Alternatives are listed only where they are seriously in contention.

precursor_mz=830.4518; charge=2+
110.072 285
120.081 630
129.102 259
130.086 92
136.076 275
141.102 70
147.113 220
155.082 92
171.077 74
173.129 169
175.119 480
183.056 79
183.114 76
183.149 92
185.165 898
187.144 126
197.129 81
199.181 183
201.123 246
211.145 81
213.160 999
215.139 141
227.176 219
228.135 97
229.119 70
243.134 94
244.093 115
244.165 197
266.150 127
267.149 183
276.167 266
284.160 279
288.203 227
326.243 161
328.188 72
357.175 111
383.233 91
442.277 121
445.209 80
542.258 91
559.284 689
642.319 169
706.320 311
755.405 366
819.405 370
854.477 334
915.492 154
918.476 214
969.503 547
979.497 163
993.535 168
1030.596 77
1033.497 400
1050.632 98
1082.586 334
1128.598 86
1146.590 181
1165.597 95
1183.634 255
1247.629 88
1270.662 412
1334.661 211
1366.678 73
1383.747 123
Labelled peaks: 175.119: y1 +R, 276.167: y2 +T, 559.284: y5 +PGE, 706.320: y6 +M(+15.99), 819.405: y7 +I, 918.476: y8 +V, 1033.497: y9 +D, 1146.590: y10 +L, 1247.629: y11 +T, 1334.661: y12 +S, 213.160: b2 +LV, 326.243: b3 +L, 445.209: y4-NH3, 542.258: y5-NH3, 642.319: y6-CH4SO, 755.405: y7-CH4SO, 854.477: y8-CH4SO, 969.503: y9-CH4SO, 1082.586: y10-CH4SO, 1183.634: y11-CH4SO, 1270.662: y12-CH4SO, 1383.747: y13-CH4SO, 185.165: a2, 328.188: int(LDV)
What it could be:
* LVLSTLDVIM(+15.99)PGETR, 99%
Monoisotopic mass: 1658.8913 Da
Observed mass: 1658.889 Da
Order not fixed by the main ion series: L1-V2, P11-E13

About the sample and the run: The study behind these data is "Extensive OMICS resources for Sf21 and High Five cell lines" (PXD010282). Organisms in this study: Spodoptera frugiperda and Trichoplusia ni. The sample: strain: Sf21; material: cells; extract: tryptic peptides, high pH reversed-phase prefractionated; method: MaxQuant Andromeda peak list, HCD FTMS. Digestion enzyme: trypsin. These are deconvoluted peaks, so an ion of higher charge, the precursor included, can appear at its 1+ m/z.